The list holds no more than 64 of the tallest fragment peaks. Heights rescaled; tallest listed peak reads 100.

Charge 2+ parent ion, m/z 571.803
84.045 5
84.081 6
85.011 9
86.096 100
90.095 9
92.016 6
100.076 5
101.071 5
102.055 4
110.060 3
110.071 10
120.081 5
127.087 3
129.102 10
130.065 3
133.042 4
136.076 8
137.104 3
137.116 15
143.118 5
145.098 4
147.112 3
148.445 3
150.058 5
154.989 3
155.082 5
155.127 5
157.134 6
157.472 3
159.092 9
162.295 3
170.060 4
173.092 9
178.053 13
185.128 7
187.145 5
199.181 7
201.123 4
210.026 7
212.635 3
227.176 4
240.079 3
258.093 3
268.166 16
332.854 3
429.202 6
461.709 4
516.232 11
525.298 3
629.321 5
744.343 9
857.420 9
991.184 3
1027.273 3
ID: ATILDLSC[Carbamidomethyl]NK[Label:13C(6)15N(2)] (0.99)
Chemical formula: C41[13C]6H83N11[15N]2O17S
Intensity explained: 52%
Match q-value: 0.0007
Protein: Leucine-rich repeat-containing protein 59 (LRRC59, Q96AG4)
Residues: 41-50
Measured neutral mass: 1141.591 Da
Residues the ladder does not order: A1-T2, C8-N9
Annotation:
- y1, 155.127
- y3, 429.202
- y4, 516.232
- y5, 629.321
- y6, 744.343
- y7, 857.420
- b2, 173.092
- y1-H2O, 137.116
- b2-H2O, 155.082
- b3-H2O, 268.166
- a2, 145.098
- int IL-CO, 199.181
- int LS, 201.123
- int IL, 227.176
- imm L/I, 86.096
- imm C(cam), 133.042

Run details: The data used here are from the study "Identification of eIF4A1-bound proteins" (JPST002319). Species sampled: Homo sapiens. Sample conditions: strain: HEK293; material: cells; extract: streptavidin pulldown; silac mix: light naive cells vs heavy SBP-tagged eIF4A1-expressing cells. The sample was digested using trypsin. The instrument in this experiment was Q Exactive.